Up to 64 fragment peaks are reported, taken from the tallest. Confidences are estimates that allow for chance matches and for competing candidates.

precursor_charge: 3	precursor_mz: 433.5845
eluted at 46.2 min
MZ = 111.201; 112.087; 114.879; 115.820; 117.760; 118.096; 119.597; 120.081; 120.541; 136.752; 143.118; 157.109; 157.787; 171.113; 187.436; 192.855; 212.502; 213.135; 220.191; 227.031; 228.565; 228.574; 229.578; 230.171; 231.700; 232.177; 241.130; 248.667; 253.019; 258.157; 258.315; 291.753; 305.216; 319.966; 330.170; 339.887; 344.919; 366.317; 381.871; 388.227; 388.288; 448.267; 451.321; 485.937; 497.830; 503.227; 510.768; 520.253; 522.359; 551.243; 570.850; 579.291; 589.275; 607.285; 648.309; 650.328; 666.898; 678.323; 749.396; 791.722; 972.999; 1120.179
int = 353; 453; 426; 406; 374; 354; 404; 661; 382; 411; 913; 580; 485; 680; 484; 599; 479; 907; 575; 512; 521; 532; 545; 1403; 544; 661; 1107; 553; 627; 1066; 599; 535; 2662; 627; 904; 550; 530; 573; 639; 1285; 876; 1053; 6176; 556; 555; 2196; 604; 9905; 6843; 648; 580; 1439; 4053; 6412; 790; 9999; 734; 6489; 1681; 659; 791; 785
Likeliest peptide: RTFDSAVAK[+304.2071] [0.99]
Mods: a TMTpro tag on K9; Elemental formula: C51[13C]7H96N14[15N]2O17; Theoretical neutral mass: 1297.7315 Da; Mass error: +0.1 ppm; Intensity explained: 67%; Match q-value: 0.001; Source protein: MICOS complex subunit Mic60 (Immt, Q8CAQ8); Species: Mus musculus; Order not fixed by the main ion series: R1-T2, F3-D4
Annotation: 112.087 imm(R-17) | 120.081 imm(F) | 143.118 int(AV-28) | 171.113 int(AV) | 241.130 b2-17 | 258.157 b2 | 305.216 tag ion | 451.321 y1 | 503.227 b4-17 | 520.253 b4 | 522.359 y2 | 579.291 a5 | 589.275 b5-18 | 607.285 b5 | 650.328 a6 | 678.323 b6

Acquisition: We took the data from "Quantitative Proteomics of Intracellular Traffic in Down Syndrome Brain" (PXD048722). Organism(s): Mus musculus. Cleaved with trypsin. Acquisition was done on Orbitrap Fusion.